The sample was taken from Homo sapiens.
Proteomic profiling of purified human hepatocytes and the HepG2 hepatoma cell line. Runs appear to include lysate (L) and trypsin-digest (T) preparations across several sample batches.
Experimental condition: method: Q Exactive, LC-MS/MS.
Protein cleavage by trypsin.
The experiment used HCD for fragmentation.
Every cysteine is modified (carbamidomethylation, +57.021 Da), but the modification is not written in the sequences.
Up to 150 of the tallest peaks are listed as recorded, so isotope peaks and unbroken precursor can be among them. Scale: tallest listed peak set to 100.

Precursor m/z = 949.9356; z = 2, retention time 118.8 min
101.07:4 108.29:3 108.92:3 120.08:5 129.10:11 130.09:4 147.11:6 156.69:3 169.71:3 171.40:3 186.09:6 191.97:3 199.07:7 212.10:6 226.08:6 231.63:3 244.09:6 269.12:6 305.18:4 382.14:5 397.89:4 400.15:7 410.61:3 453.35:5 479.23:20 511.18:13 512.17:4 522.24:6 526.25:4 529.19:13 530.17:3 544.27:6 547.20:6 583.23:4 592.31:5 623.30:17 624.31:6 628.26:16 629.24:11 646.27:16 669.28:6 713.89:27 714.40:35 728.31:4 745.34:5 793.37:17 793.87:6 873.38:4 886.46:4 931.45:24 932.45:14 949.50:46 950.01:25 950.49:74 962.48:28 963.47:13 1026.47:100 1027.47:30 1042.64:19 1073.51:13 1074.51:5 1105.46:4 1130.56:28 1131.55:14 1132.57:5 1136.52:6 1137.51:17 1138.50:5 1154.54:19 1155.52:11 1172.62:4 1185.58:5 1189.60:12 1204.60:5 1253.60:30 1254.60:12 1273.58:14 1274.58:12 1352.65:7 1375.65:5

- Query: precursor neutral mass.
  1897.857 Da, obtained as 2 × (m/z − 1.00728).

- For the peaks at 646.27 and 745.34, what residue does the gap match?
  The gap is 99.07, which matches valine (V), residue mass 99.07.

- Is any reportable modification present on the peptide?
  Yes, report oxidation on M12.

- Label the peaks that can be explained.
  147.11 is y1 +K, 305.18 is y3 +GT, 522.24 is y5 +GC, 669.28 is y6 +M[Oxidation], 1026.47 is y9 +PFL, 1154.54 is y10 +Q, 1253.60 is y11 +V, 1352.65 is y12 +V, 244.09 is b2 +EN, 547.20 is b5 +SSE, 646.27 is b6 +V, 745.34 is b7 +V, 129.10 is y1-18, 130.09 is y1-17, 962.48 is y9-64, 1136.52 is y10-18, 1137.51 is y10-17, 226.08 is b2-18, 400.15 is b4-18, 529.19 is b5-18, 530.17 is b5-17, 628.26 is b6-18, 629.24 is b6-17, 728.31 is b7-17, 101.07 is imm. Q, 120.08 is imm. F, 1027.47 is y9 isotope, 1138.50 is y10-17 isotope

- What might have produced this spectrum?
  ENSSEVVQPFLM[Oxidation]GCGTK
Estimated confidence: 99%
Close rivals: n/a

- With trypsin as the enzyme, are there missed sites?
  No.

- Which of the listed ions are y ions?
  y1, y3, y5, y6, y9, y10, y11 and y12.

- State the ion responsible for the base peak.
  Ion: y9. m/z: 1026.47. Corresponds to the last 9 residues (PFLMGCGTK), charge 1+.

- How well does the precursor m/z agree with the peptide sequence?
  Compared with the calculated m/z (949.9348), the error amounts to +0.9 ppm.